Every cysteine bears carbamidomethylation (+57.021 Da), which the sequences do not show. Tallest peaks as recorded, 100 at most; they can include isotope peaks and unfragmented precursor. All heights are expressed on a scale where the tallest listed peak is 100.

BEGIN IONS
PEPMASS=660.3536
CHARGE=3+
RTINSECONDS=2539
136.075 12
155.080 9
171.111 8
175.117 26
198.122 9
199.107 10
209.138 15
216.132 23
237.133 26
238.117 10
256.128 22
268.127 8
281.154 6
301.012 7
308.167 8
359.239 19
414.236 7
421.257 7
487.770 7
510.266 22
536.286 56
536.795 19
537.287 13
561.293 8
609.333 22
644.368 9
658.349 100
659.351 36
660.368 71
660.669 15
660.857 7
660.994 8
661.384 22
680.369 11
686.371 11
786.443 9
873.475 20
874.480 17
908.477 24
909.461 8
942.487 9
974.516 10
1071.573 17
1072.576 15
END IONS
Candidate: ATTVHVAIDPTSKPSDLAR
Confidence in the match: firm
Competing matches: none in contention
Chemical formula: C85H143N25O29
Explained intensity: 69%
Precursor neutral mass: 1978.039 Da
Assignments:
ion	m/z
y1+	175.117
y3+	359.239
y5+	561.293
y5++	281.154
y6+	658.349
y7+	786.443
y8+	873.475
y9+	974.516
y9++	487.770
y10+	1071.573
y10++	536.286
b5+	510.266
b6+	609.333
b7+	680.369
b9+	908.477
b2-H2O+	155.080
b3-H2O+	256.128
internal VA	171.111
internal SK-H2O	198.122
internal PT	199.107
internal VH-CO	209.138
internal SK	216.132
internal VH	237.133
y6+ iso1	659.351
y8+ iso1	874.480
y10+ iso1	1072.576

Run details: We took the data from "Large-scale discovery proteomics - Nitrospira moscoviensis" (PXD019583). Derived from Nitrospira moscoviensis. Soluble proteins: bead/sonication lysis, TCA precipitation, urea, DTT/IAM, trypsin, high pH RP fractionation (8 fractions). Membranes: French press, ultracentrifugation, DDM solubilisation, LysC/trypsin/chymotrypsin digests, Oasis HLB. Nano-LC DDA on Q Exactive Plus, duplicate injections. Sample conditions: run type: fraction series; strain: M-1; genome: NZ_CP011801.1; material: cells; medium: NOB mineral salts medium with nitrite; setting: membrane bioreactor, steady state; extract: soluble protein fraction, high pH reversed-phase fractionated; fraction: high pH fraction 4. Enzyme: trypsin.